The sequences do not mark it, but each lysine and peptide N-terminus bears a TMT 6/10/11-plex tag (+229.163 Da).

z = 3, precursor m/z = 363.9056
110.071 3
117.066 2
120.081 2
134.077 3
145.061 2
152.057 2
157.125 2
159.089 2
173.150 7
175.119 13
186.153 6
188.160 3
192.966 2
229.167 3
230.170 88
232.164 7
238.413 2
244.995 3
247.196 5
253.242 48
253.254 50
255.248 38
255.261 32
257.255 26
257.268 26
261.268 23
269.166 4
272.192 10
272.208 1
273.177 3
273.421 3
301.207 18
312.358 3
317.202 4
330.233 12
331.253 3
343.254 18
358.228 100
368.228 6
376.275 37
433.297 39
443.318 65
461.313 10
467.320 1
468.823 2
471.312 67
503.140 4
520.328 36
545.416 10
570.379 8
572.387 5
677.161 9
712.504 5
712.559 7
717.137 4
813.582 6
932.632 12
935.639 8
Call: AGLVSGK - high
Modifications: only the fixed ones; Molecular formula: C43[13C]8H90N10[15N]2O13; Monoisotopic mass: 1088.6959 Da; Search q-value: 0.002; Observed mass: 1088.695 Da
Fragment matches: 358.228 is b2; 230.170 is tag ion; 471.312 is b3; 443.318 is a3; 433.297 is y2; 376.275 is y1; 520.328 is y3; 301.207 is b1; 330.233 is a2; 570.379 is b4; 145.061 is SG internal; 117.066 is SG-CO internal

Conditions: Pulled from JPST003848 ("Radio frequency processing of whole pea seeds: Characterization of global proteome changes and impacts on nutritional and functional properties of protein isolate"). Material from Lathyrus oleraceus subsp. oleraceus was analysed. Yellow pea seeds were treated with radio frequency processing and the protein isolate was analysed by TMT-labelled global proteomics. Runs are fractions of two TMT plexes; the mixed conditions are labelled within each run. Experimental condition: material: seed protein isolate. The proteins had been digested by trypsin. The instrument was Q Exactive.